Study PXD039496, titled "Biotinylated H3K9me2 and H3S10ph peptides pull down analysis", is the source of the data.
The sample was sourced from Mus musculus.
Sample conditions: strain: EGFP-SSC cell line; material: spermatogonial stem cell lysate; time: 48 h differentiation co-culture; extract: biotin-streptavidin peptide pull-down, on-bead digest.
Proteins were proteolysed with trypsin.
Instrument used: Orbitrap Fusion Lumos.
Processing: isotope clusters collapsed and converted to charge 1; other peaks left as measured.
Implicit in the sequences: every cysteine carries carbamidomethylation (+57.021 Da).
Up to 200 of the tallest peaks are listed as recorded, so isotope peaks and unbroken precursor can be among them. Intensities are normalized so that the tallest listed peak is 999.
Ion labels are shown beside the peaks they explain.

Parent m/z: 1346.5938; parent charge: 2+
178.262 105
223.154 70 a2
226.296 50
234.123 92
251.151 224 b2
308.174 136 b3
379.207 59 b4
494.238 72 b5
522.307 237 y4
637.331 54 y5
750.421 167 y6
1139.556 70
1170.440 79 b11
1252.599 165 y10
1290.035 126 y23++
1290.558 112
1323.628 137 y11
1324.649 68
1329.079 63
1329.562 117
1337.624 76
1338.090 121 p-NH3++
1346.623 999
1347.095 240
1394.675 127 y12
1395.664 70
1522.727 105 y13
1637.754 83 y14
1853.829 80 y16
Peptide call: LHGADTEDSEDQAANCLDLDFVTR
P(correct): 99%
Elemental formula: C110H170N32O45S
Theoretical neutral mass: 2691.1719 Da
Precursor mass error: +0.4 ppm
Share of listed intensity explained: 50%
Source protein: Myb-binding protein 1A (Mybbp1a, Q7TPV4)
Location: 948-971
Measured neutral mass: 2691.173 Da